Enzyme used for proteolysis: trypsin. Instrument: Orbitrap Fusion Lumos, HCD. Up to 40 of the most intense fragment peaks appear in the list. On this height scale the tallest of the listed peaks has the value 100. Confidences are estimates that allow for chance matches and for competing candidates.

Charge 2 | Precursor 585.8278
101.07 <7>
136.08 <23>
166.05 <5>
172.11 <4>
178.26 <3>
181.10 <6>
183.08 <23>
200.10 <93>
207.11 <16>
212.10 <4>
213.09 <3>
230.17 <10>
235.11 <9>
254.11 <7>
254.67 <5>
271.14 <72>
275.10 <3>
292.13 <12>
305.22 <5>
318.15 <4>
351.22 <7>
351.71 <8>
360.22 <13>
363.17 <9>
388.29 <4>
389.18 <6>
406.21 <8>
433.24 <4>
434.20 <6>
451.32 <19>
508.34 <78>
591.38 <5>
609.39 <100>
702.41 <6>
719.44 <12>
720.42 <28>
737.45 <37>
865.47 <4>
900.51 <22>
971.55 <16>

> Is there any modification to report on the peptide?
Affirmative: a TMTpro tag on K8.

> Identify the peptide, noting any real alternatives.
  AQAYQTGK(tmtpro): 0.99

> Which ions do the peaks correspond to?
imm(Q) (101.07), imm(Y) (136.08), a2 (172.11), b2-17 (183.08), b2 (200.10), int. AY-28 (207.11), int. AY (235.11), b3-17 (254.11), b3 (271.14), int. YQ (292.13), whole tag (305.22), y4-18^2 (360.22), int. QAY (363.17), a4 (406.21), b4 (434.20), y1 (451.32), y2 (508.34), y3-18 (591.38), y3 (609.39), y4-18 (719.44), y4-17 (720.42), y4 (737.45), y5 (900.51), y6 (971.55)

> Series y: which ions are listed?
y1, y2, y3, y4, y5 and y6.

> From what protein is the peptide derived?
Endoplasmin (Hsp90b1, P08113), residues 664 to 671.

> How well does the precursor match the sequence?
The error is +3.9 ppm relative to the theoretical m/z of 585.8255.

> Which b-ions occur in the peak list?
b2, b3 and b4.